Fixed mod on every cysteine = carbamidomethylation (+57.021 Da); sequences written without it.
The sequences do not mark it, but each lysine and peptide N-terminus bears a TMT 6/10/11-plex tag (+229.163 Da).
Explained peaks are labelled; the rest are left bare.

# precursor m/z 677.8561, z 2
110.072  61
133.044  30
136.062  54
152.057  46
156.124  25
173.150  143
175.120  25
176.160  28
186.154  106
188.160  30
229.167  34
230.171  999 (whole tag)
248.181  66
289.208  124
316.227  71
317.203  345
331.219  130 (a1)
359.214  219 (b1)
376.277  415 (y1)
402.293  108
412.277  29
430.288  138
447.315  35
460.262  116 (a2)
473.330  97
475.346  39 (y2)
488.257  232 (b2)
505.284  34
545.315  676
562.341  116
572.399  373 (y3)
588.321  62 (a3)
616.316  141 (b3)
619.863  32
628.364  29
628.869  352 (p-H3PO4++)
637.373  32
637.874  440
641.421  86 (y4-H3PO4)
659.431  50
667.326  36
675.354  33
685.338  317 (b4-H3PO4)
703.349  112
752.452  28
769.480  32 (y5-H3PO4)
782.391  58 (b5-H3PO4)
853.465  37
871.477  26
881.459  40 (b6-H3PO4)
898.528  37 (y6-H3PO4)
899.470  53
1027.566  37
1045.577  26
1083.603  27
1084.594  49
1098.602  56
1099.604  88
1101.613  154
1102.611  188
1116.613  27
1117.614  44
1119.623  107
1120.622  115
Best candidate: EEQS(ph)PVK, probability 99%
Modifications: phosphorylation on S4; Chemical formula: C50[13C]8H98N11[15N]2O21P; Calculated mass: 1353.6947 Da; Matched intensity: 46%; Organism: Mus musculus; Precursor neutral mass: 1353.698 Da; Stretches of unproven order: none

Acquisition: Sample origin: Mus musculus. Experimental condition: strain: C57BL/6J; material: pancreatic islets.